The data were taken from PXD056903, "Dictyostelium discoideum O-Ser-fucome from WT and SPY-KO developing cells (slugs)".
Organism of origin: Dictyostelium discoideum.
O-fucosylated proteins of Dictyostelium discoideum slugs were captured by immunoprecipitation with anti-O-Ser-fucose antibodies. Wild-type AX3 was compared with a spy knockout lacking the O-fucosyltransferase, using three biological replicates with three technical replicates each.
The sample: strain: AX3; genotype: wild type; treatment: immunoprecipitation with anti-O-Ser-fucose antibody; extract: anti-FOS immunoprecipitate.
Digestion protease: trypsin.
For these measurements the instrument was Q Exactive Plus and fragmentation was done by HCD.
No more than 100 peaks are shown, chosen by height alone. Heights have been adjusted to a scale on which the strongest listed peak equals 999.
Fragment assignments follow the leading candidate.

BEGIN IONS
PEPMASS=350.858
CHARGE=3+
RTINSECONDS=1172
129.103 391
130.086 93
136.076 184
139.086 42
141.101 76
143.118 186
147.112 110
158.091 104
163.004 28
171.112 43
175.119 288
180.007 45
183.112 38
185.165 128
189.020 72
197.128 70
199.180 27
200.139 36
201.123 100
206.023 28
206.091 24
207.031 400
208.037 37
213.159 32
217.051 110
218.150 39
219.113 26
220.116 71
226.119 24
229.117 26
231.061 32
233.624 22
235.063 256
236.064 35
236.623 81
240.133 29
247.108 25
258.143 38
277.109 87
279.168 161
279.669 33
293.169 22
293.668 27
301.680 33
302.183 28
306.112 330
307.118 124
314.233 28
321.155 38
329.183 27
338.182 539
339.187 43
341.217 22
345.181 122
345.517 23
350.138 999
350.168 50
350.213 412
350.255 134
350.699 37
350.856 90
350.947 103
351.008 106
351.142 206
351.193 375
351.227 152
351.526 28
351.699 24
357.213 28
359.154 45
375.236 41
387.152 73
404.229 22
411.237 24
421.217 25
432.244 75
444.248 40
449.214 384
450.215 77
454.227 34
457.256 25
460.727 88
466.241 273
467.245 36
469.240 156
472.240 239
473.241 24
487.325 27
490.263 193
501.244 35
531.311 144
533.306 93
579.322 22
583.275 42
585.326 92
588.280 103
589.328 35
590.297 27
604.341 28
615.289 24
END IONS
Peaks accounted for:
ion	m/z
y2	338.182
y3-NH3	449.214
y1	175.119
y3	466.241
b4	472.240
immonium Y	136.076
y7²⁺	469.240
p-NH3³⁺	345.181
y1-NH3	158.091
b5	585.326
p³⁺	350.856
y7-NH3²⁺	460.727
b4²⁺	236.623
y3-NH3 M+1	450.215
internal KDD	359.154
y2 M+1	339.187
a4	444.248
y2-NH3	321.155
y3 M+1	467.245
b4-H2O	454.227
b3	357.213
b4 M+1	473.241
p-NH3³⁺ M+1	345.517
b5²⁺	293.169
y3²⁺	233.624
y4	579.322
Matches:
1) LKDDLQYR | 99%
Modifications: none
Chemical formula: C46H75N13O15
Theoretical neutral mass: 1049.5506 Da
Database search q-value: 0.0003
Protein match: Lamin-like protein (lmnB, Q54HI5)
Neutral mass: 1049.552 Da